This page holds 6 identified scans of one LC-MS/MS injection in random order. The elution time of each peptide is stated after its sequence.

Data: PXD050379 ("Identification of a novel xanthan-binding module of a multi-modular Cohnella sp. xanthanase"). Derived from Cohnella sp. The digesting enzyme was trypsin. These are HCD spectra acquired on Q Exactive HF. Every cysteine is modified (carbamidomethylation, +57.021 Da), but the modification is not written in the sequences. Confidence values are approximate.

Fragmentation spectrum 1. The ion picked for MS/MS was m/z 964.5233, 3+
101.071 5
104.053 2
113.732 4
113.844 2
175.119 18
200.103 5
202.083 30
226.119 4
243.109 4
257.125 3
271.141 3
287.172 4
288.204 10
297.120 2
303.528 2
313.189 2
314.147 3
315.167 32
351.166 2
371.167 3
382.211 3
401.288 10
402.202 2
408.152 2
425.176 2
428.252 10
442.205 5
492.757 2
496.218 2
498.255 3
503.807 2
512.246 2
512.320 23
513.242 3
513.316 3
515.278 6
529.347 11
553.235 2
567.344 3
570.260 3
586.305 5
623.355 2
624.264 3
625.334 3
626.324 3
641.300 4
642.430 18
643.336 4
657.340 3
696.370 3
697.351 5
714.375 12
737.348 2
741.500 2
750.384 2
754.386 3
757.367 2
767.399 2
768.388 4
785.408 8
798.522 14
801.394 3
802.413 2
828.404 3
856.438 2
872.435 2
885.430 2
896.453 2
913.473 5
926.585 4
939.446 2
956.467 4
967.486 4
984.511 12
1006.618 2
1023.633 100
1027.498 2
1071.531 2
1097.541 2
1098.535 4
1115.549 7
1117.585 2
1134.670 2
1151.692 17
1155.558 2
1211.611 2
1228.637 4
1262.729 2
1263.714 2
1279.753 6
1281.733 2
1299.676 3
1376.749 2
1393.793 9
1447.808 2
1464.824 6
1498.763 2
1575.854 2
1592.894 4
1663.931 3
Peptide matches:
  SNILSQAAQAMLAQANQQPQGVLQLLR, probability 99%
Peak annotations:
ion	m/z
imm. Q	101.071
imm. M	104.053
y1	175.119
int(QA)	200.103
b2	202.083
int(QP)	226.119
int(NQ)	243.109
int(QQ)	257.125
int(QAA)	271.141
a3	287.172
y2	288.204
int(LAQ)	313.189
int(QAN)	314.147
b3	315.167
int(NQQ)	371.167
int(PQGV)	382.211
y3	401.288
b4	428.252
int(QANQ)	442.205
b5-NH3	498.255
y9-NH3²⁺	503.807
y9²⁺	512.320
b5	515.278
y4	529.347
int(PQGVLQ)	623.355
b6-H2O	625.334
y5	642.430
b6	643.336
b7-H2O	696.370
b7-NH3	697.351
b7	714.375
y6	741.500
b8-H2O	767.399
b8-NH3	768.388
y7	798.522
b9-NH3	896.453
b9	913.473
y8	926.585
b10-NH3	967.486
b10	984.511
y9	1023.633
b11-H2O	1097.541
b11-NH3	1098.535
b11	1115.549
y10-NH3	1134.670
y10	1151.692
b12-NH3	1211.611
b12	1228.637
y11-NH3	1262.729
y11	1279.753
b13	1299.676
y12	1393.793
y13-NH3	1447.808
y13	1464.824
b15	1498.763
y14-NH3	1575.854
y14	1592.894
y15	1663.931
Retention time: 68.9 min

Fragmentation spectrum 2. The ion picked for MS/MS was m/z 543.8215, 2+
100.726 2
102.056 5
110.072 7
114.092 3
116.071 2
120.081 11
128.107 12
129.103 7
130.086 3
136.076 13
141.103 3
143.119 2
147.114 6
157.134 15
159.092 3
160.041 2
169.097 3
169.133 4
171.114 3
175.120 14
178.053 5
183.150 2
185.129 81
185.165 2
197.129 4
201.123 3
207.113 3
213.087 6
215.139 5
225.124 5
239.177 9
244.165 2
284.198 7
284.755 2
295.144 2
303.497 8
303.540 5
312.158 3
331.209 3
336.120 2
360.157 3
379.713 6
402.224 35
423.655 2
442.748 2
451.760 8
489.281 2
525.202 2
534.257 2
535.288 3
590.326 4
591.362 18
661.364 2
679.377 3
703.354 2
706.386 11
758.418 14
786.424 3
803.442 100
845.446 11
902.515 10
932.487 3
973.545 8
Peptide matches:
  IAVPDFIGVR, probability 99%
Peak annotations:
ion	m/z
imm. F	120.081
int(AV-CO)	143.119
a2	157.134
int(VP-CO)	169.133
int(AV)	171.114
y1	175.120
b2	185.129
int(VP)	197.129
int(PD)	213.087
b3	284.198
int(VPD)	312.158
y3	331.209
int(PDF)	360.157
y7²⁺	402.224
y8-H2O²⁺	442.748
y8²⁺	451.760
y5	591.362
y6	706.386
y7-NH3	786.424
y7	803.442
y8	902.515
y9	973.545
Retention time: 56.4 min

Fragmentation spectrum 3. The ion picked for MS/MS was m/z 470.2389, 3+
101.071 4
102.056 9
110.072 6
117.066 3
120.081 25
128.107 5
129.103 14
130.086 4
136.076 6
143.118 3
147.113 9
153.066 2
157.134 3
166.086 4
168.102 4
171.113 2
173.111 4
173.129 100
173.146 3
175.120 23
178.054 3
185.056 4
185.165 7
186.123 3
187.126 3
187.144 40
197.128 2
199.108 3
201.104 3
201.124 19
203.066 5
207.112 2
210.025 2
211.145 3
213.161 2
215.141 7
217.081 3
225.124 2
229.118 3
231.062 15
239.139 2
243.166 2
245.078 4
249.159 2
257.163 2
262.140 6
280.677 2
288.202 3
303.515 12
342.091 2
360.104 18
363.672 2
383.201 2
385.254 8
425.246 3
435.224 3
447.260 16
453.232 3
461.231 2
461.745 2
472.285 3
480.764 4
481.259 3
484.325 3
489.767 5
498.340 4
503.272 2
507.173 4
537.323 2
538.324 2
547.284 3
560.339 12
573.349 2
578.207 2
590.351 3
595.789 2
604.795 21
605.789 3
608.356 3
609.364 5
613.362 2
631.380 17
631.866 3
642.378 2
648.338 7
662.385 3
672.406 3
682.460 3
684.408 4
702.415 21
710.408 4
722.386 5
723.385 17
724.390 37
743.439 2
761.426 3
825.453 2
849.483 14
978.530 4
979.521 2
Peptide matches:
  SLDDEFAALGKDK, probability 99%
Peak annotations:
ion	m/z
imm. E	102.056
imm. F	120.081
y1-H2O	129.103
y1-NH3	130.086
int(LG-CO)	143.118
y1	147.113
int(LG)	171.113
a2	173.129
int(GK)	186.123
b2	201.124
int(DD-CO)	203.066
int(DE-CO)	217.081
int(LD)	229.118
int(DD)	231.062
int(DE)	245.078
y2	262.140
y5²⁺	280.677
int(DDE)	360.104
y8²⁺	425.246
y4	447.260
y9-H2O²⁺	480.764
y9-NH3²⁺	481.259
y9²⁺	489.767
int(DDEF)	507.173
y10²⁺	547.284
y5	560.339
y11-H2O²⁺	595.789
y11²⁺	604.795
y6-H2O	613.362
y6	631.380
y7-H2O	684.408
y7	702.415
y8	849.483
y9	978.530
Retention time: 48.0 min

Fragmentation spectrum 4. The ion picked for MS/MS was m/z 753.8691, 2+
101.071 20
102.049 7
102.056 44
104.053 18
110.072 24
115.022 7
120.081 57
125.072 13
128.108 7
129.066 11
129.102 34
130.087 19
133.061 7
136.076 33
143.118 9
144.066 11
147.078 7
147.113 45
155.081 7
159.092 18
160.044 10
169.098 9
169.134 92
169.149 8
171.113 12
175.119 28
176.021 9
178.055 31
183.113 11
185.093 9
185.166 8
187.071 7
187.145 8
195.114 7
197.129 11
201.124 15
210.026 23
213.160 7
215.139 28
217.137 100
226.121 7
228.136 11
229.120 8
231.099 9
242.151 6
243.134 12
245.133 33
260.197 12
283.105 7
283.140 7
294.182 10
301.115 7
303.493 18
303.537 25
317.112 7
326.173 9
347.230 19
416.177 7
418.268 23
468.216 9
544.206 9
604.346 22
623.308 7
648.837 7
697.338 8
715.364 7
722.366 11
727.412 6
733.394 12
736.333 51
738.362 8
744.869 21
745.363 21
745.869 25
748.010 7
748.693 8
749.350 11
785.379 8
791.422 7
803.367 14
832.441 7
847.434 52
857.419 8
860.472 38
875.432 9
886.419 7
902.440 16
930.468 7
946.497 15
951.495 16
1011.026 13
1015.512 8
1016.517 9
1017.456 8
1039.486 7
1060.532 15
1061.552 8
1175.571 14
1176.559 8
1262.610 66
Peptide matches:
  LMSDNVNEWASLK, probability 99%
Peak annotations:
ion	m/z
imm. E	102.056
imm. M	104.053
y1-H2O	129.102
y1-NH3	130.087
y1	147.113
imm. W	159.092
a2	217.137
b2	245.133
y2	260.197
int(SDN)	317.112
y3	347.230
int(SDNV)	416.177
y4	418.268
b5-NH3	544.206
y5	604.346
y6	733.394
parent-H2O²⁺	744.869
parent-NH3²⁺	745.363
parent-NH3²⁺ M+1	745.869
y7	847.434
y8	946.497
y9	1060.532
y10	1175.571
y11	1262.610
Retention time: 50.9 min

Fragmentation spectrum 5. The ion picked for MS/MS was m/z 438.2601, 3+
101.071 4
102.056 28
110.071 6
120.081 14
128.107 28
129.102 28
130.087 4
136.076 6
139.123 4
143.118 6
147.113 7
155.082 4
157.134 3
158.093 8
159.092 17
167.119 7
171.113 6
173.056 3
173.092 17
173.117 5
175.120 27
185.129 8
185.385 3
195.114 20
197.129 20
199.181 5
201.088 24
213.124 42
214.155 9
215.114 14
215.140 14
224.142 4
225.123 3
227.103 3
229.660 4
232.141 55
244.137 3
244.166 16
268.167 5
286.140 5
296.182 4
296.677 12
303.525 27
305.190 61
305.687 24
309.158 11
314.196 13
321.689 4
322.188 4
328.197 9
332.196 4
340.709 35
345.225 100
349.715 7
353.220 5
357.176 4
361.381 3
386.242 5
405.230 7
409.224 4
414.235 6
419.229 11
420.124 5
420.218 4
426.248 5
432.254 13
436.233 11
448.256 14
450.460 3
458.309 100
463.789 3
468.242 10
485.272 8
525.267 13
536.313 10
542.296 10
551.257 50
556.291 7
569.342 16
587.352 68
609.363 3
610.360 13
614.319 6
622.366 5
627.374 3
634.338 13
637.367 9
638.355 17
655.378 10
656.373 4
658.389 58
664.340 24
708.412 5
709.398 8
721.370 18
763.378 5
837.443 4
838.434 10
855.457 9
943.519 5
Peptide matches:
  QLKDGIAELLGR, probability 99%
Peak annotations:
ion	m/z
a1	101.071
imm. E	102.056
int(GI-CO)	143.118
int(IA-CO)	157.134
y1-NH3	158.093
int(GI)	171.113
int(DG)	173.056
int(AE-CO)	173.092
y3²⁺	173.117
y1	175.120
int(IA)	185.129
int(AE)	201.088
a2	214.155
y2-NH3	215.114
b2-H2O	224.142
b2-NH3	225.123
y4²⁺	229.660
y2	232.141
int(DGI)	286.140
b6²⁺	328.197
y3	345.225
b3-NH3	353.220
int(DGIA)	357.176
y7²⁺	386.242
int(LKDG)	414.235
b8-H2O²⁺	419.229
parent-H2O³⁺	432.254
y4	458.309
b4-NH3	468.242
b4	485.272
b5-NH3	525.267
y10²⁺	536.313
b5	542.296
y5-H2O	569.342
y5	587.352
b6-H2O	637.367
b6-NH3	638.355
b6	655.378
y6	658.389
b7-H2O	708.412
b8-H2O	837.443
b8-NH3	838.434
b8	855.457
y9	943.519
Retention time: 52.8 min

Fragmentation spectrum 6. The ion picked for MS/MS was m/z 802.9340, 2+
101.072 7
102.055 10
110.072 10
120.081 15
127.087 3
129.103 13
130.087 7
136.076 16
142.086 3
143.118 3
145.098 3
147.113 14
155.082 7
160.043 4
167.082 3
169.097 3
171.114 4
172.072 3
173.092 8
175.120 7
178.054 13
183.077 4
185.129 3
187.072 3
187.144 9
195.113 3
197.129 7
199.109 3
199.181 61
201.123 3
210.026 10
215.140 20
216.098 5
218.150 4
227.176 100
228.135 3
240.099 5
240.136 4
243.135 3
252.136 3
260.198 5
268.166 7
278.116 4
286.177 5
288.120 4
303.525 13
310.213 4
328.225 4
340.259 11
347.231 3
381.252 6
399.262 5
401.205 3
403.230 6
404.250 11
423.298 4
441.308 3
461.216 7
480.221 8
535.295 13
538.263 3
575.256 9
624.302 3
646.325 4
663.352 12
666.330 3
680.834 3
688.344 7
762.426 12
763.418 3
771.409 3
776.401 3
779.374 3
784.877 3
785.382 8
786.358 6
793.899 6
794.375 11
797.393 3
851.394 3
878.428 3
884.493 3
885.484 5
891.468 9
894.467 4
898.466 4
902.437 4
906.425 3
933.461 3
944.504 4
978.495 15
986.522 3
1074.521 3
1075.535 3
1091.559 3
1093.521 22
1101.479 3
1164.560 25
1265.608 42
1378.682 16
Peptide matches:
  ILITADSEVQMGSIK, probability 99%
Peak annotations:
ion	m/z
imm. Q	101.072
imm. E	102.055
y1-H2O	129.103
y1-NH3	130.087
int(TA-CO)	145.098
y1	147.113
int(TA-H2O)	155.082
int(TA)	173.092
int(AD)	187.072
int(IT-CO)	187.144
int(IT-H2O)	197.129
a2	199.181
int(SI)	201.123
int(IT)	215.140
b2	227.176
int(VQ)	228.135
y2	260.198
int(ITA-H2O)	268.166
int(ITA)	286.177
int(TAD)	288.120
int(LIT-H2O)	310.213
int(LIT)	328.225
b3	340.259
y3	347.231
int(LITA)	399.262
int(ITAD)	401.205
y4	404.250
b4-H2O	423.298
b4	441.308
y5	535.295
y10-H2O²⁺	538.263
y12-H2O²⁺	624.302
y6-NH3	646.325
y6	663.352
y7	762.426
y8	891.468
y9	978.495
y10	1093.521
y11	1164.560
y12	1265.608
y13	1378.682
Retention time: 50.6 min